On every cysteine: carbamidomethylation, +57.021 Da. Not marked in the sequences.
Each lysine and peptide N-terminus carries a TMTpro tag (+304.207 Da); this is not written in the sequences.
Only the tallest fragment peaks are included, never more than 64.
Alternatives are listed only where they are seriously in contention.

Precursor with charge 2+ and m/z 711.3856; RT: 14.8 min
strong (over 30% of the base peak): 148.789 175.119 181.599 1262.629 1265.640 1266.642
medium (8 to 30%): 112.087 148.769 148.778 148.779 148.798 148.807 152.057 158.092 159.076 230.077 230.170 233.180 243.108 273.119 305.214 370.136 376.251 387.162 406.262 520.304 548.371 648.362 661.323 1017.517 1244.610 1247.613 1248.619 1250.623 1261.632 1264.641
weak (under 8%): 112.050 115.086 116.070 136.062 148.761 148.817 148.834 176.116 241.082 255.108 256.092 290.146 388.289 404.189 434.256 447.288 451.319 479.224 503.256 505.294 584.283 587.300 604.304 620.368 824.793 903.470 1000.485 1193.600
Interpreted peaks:
175.119 y1
290.146 y2
404.189 y3
503.256 y4
604.304 y5
661.323 y6
406.262 b1
520.304 b2
648.362 b3
158.092 y1-NH3
273.119 y2-NH3
387.162 y3-NH3
620.368 a3
112.087 immonium R-NH3
305.214 cleaved tag
Suggested sequence: TNQIGTVNDR
Confidence: confident
Other possibilities: none close
Mods: only the fixed ones; Elemental formula: C52[13C]7H101N17[15N]2O21; Monoisotopic mass: 1420.7595 Da; Error: -2.0 ppm; Explained intensity: 30%; Bond coverage: 9 of 9; From protein: IST1 homolog (Ist1, Q9CX00); Residues: 138-147; Precursor neutral mass: 1420.757 Da; Residues the ladder does not order: none

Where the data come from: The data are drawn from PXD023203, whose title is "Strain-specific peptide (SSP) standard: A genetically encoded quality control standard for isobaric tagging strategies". The sample was prepared from Mus musculus. Sample conditions: material: liver; mixed channels: liver from 8 mouse strains (129S1/SvImJ, A/J, C57BL/6J, CAST/EiJ, NOD/ShiLtJ, NZO/HlLtJ, PWK/PhJ, WSB/EiJ). Cleaved with trypsin. The measurements used Orbitrap Eclipse as the mass spectrometer and HCD for fragmentation.